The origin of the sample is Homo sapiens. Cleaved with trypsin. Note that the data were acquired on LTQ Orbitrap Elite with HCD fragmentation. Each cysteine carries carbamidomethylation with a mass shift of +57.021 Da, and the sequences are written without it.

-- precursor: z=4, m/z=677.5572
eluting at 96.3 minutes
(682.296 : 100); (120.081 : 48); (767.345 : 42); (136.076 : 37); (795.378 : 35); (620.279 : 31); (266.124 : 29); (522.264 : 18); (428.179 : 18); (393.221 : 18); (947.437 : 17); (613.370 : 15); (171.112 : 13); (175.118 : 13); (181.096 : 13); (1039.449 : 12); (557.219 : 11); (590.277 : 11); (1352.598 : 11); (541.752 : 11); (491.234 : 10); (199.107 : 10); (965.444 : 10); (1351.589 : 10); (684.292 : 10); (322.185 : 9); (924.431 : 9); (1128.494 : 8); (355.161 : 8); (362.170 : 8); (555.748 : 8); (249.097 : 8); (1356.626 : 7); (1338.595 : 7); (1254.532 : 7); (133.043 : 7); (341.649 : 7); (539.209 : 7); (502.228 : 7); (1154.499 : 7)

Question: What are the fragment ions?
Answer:
y1 +R	175.118
y2 +F	322.185
y3 +A	393.221
y4 +E	522.264
y5 +C	682.296
y5++	341.649
y6 +I	795.378
y7 +E	924.431
y8 +D	1039.449
y10 +TN	1254.532
y11 +P	1351.589
b2 +HQ	266.124
b4 +PQ	491.234
b5 +E	620.279
b6 +F	767.345
b8 +PT	965.444
b9 +Y	1128.494
b11 +VE	1356.626
b2-NH3	249.097
b8-H2O	947.437
b9-H2O++	555.748
b11-H2O	1338.595
PT-CO internal	171.112
PT-H2O internal	181.096
PT internal	199.107
PQE internal	355.161
PTY internal	362.170
PTND internal	428.179
PQEF internal	502.228
PTNDE internal	557.219
PTYVE internal	590.277
imm F	120.081
imm C(cam)	133.043
imm Y	136.076
y11 iso1	1352.598

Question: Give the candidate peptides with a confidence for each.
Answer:
#1 HQPQEFPTYVEPTNDEICEAFR 99%